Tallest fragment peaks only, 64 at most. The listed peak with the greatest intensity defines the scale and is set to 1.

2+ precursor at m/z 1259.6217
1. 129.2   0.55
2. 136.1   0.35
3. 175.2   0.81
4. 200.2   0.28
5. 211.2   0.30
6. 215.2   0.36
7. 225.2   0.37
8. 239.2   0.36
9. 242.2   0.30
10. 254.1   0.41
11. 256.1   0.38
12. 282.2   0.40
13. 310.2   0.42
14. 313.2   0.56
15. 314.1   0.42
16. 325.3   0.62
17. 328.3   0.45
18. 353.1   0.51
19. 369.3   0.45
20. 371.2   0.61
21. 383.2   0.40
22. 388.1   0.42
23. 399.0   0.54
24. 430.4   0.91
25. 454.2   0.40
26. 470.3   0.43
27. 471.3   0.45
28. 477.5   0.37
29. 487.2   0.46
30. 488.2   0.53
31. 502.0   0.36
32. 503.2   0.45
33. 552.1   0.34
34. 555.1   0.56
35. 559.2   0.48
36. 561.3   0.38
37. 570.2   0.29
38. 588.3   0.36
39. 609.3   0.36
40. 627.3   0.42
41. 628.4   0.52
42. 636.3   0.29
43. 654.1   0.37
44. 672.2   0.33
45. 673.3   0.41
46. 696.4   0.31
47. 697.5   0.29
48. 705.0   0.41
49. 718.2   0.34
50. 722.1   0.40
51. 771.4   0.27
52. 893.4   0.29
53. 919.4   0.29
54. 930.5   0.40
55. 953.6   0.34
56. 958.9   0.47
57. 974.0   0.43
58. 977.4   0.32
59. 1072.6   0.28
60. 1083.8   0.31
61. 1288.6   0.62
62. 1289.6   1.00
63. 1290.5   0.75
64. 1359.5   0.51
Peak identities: 175.2 y1 +R, 383.2 y3 +AH, 454.2 y4 +A, 696.4 y6 +EL, 930.5 y8 +AY, 1288.6 y11 +PNF, 1359.5 y12 +A, 371.2 b4, 672.2 b7 +SDV, 353.1 b4-18, 555.1 b6-18, 215.2 a2, 136.1 immonium Y
Best hit: ELGASDVPTFAAAPNFAYELAAHR
Chance of being right: 90%
Other contenders: none found
Formula: C114H168N30O35 | Calculated monoisotopic mass: 2517.2288 Da | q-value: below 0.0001 | Precursor neutral mass: 2517.229 Da | Order not shown by the fragments: E1-A4, S5-V7, P8-A12, P14-F16, A17-Y18, E19-L20, A22-H23

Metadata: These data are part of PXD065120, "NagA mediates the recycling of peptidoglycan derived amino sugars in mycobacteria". Organism(s): Mycolicibacterium smegmatis. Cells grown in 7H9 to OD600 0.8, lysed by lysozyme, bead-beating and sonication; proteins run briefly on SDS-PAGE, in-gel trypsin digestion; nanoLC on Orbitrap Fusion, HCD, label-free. For digestion, trypsin was used. The spectra were recorded on Orbitrap Fusion. The fragment scans are low resolution (about ±0.5 m/z).